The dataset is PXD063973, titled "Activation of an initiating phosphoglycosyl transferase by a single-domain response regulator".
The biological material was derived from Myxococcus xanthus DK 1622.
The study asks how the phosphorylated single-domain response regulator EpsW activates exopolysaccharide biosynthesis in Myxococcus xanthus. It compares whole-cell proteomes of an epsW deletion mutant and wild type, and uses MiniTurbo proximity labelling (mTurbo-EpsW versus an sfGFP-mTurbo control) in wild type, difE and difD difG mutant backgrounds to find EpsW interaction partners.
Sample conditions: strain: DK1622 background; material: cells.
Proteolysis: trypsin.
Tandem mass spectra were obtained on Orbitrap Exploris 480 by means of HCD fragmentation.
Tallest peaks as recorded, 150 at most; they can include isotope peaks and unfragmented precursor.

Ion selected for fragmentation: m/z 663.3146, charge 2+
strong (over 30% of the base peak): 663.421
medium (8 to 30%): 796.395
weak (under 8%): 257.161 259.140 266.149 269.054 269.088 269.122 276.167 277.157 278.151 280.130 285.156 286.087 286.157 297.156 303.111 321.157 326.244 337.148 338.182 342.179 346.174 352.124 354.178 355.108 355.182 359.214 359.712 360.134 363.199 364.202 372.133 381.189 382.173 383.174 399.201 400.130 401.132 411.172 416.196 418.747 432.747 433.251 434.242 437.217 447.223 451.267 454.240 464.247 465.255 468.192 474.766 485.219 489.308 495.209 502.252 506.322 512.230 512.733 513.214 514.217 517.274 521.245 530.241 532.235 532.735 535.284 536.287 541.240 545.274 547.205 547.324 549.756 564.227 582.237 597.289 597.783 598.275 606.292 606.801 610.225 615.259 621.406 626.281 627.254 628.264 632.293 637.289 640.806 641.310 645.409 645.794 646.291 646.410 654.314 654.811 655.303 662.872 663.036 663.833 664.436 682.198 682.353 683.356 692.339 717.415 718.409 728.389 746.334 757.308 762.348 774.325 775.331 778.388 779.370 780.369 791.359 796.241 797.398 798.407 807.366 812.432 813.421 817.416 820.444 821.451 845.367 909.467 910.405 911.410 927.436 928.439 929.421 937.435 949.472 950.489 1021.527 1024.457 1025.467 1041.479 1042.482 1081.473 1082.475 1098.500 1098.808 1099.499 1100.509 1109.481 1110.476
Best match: GGLGNMNFATSTR
How sure: secure, 99%
Precursor mass error: -3.6 ppm
Matched intensity: 41%
Cleavages seen: 10 of 12
From protein: GTPase Obg (obg, Q1DC95)
Residues whose order the peaks leave open: T12-R13
Peak annotations:
796.395 y7
535.284 y5
927.436 y8
682.353 y6
1098.500 y10
382.173 b5-NH3
464.247 y4
1041.479 y9
797.398 y7 isotope
363.199 y3
1099.499 y10 isotope
928.439 y8 isotope
513.214 b6-NH3
285.156 b4
654.314 p-H2O++
683.356 y6 isotope
1042.482 y9 isotope
779.370 y7-NH3
536.287 y5 isotope
654.811 p-H2O++ isotope
530.241 b6
1081.473 y10-NH3
276.167 y2
910.405 y8-NH3
257.161 a4
774.325 b8-NH3
627.254 b7-NH3
383.174 b5-NH3 isotope
597.783 y11-NH3++
1024.457 y9-NH3
1082.475 y10-NH3 isotope
399.201 b5
606.292 y11++
303.111 internal GNM
514.217 b6-NH3 isotope
364.202 y3 isotope
780.369 y7-NH3 isotope
512.230 b6-H2O
778.388 y7-H2O
798.407 y7 2nd isotope
1100.509 y10 2nd isotope
521.245 y9++
1025.467 y9-NH3 isotope
541.240 y10-NH3++
517.274 y5-H2O
342.179 internal GLGN
447.223 y4-NH3
775.331 b8-NH3 isotope
549.756 y10++
360.134 internal NMN
597.289 y11-H2O++
346.174 y3-NH3
845.367 b9-NH3
416.196 internal LGNM
381.189 b5-H2O
911.410 y8-NH3 isotope
286.157 b4 isotope
259.140 y2-NH3